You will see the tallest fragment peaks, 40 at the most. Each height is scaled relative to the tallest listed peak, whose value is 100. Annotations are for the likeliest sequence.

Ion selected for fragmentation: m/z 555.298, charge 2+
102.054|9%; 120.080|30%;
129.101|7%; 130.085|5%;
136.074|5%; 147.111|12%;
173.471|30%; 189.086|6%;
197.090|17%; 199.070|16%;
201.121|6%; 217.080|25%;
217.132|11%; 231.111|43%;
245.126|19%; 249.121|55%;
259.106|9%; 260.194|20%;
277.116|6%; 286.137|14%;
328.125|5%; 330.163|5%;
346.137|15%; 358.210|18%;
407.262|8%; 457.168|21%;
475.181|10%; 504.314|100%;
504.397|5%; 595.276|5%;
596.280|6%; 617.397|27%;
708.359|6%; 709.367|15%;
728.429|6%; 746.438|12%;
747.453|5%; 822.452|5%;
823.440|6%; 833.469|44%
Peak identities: 147.111 is y1 +K; 260.194 is y2 +L; 407.262 is y3 +F; 504.314 is y4 +P; 617.397 is y5 +I; 746.438 is y6 +E; 833.469 is y7 +S; 277.116 is b2 +EF; 129.101 is y1-H2O; 130.085 is y1-NH3; 728.429 is y6-H2O; 259.106 is b2-H2O; 346.137 is b3-H2O; 475.181 is b4-H2O; 102.054 is a1; 249.121 is a2; 189.086 is int. SE-CO; 199.070 is int. SE-H2O; 217.080 is int. SE; 217.132 is int. PF-CO; 245.126 is int. PF; 330.163 is int. SEI; 358.210 is int. IPF; 120.080 is Imm-F
Proposed sequence: EFSEIPFLK, near certain
Modifications: none; Chemical formula: C54H80N10O15; Share of listed intensity explained: 71%; Bonds covered: 7 of 8; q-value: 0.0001; Residues the ladder does not order: E1-F2

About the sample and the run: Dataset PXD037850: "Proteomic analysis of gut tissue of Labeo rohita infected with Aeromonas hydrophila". Organism: Labeo rohita. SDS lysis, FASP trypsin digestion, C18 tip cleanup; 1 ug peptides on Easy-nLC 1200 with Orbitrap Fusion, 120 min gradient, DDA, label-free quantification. Experimental condition: material: intestine tissue; treatment: vehicle (PBS injection); time: 48 hours post infection. The peptides come from proteins digested with trypsin. Instrument: Orbitrap Fusion; fragmentation: HCD.